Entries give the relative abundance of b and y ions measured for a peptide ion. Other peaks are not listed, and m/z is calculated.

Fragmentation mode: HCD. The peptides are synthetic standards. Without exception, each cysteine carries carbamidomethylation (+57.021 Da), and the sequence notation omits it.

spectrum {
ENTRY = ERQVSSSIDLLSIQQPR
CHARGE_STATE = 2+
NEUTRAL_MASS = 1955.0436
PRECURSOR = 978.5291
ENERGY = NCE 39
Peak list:
175.119 (int. 58.5) (y1)
272.172 (int. 39.0) (y2)
286.151 (int. 21.9) (b2)
501.746 (int. 14.6) (b9(2+))
528.289 (int. 14.6) (y4)
728.405 (int. 24.4) (y6)
774.374 (int. 17.1) (b7)
841.489 (int. 26.8) (y7)
914.008 (int. 46.3) (y16(2+))
954.573 (int. 100.0) (y8)
1002.485 (int. 70.8) (b9)
1069.600 (int. 26.8) (y9)
1115.569 (int. 34.2) (b10)
1269.716 (int. 17.1) (y11)
1315.685 (int. 21.9) (b12)
1443.780 (int. 46.3) (y13)
1670.907 (int. 17.1) (y15)
}

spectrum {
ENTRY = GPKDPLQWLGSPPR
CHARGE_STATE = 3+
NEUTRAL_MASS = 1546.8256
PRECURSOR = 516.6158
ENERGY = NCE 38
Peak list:
155.081 (int. 4.0) (b2)
175.119 (int. 8.0) (y1)
248.132 (int. 2.0) (b5(2+))
272.172 (int. 8.0) (y2)
283.176 (int. 5.0) (b3)
304.674 (int. 2.0) (b6(2+))
368.703 (int. 3.0) (b7(2+))
369.224 (int. 15.0) (y3)
398.203 (int. 16.0) (b4)
456.257 (int. 10.0) (y4)
461.743 (int. 3.0) (b8(2+))
495.256 (int. 17.0) (b5)
513.278 (int. 100.0) (y5)
608.340 (int. 15.0) (b6)
626.362 (int. 29.0) (y6)
736.399 (int. 21.0) (b7)
812.441 (int. 18.0) (y7)
922.478 (int. 6.0) (b8)
940.500 (int. 2.0) (y8)
}

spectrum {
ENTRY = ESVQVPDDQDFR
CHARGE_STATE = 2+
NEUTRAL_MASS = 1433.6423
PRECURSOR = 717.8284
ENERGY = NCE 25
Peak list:
217.082 (int. 3.0) (b2)
316.150 (int. 4.0) (b3)
322.187 (int. 5.0) (y2)
444.209 (int. 17.0) (b4)
446.693 (int. 5.0) (y7(2+))
496.228 (int. 1.0) (y8(2+))
543.277 (int. 15.0) (b5)
560.257 (int. 2.0) (y9(2+))
565.273 (int. 3.0) (y4)
609.791 (int. 1.0) (y10(2+))
680.300 (int. 3.0) (y5)
795.327 (int. 1.0) (y6)
892.380 (int. 100.0) (y7)
991.448 (int. 13.0) (y8)
1119.506 (int. 5.0) (y9)
}

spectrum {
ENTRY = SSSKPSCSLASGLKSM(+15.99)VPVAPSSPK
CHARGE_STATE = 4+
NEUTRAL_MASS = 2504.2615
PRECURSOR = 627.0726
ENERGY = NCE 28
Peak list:
147.113 (int. 11.9) (y1)
175.071 (int. 11.9) (b2)
244.166 (int. 16.9) (y2)
258.145 (int. 13.6) (y5(2+))
390.198 (int. 6.8) (b4)
391.724 (int. 52.5) (y8(2+))
411.177 (int. 11.9) (b8(2+))
467.719 (int. 8.5) (b9(2+))
503.237 (int. 6.8) (b10(2+))
515.282 (int. 47.5) (y5)
542.260 (int. 5.1) (b16(3+))
546.753 (int. 6.8) (b11(2+))
575.283 (int. 6.8) (b17(3+))
586.320 (int. 50.8) (y6)
622.339 (int. 23.7) (y12(2+))
678.881 (int. 5.1) (y13(2+))
685.388 (int. 16.9) (y7)
706.031 (int. 3.4) (y21(3+))
707.392 (int. 30.5) (y14(2+))
734.314 (int. 10.2) (b7)
750.908 (int. 79.6) (y15(2+))
777.740 (int. 5.1) (y23(3+))
782.441 (int. 100.0) (y8)
786.427 (int. 100.0) (y16(2+))
812.887 (int. 49.1) (b16(2+))
821.346 (int. 49.1) (b8)
842.969 (int. 13.6) (y17(2+))
862.421 (int. 45.8) (b17(2+))
886.485 (int. 5.1) (y18(2+))
934.430 (int. 20.3) (b9)
1005.467 (int. 8.5) (b10)
1058.542 (int. 6.8) (y21(2+))
1115.577 (int. 10.2) (y11)
}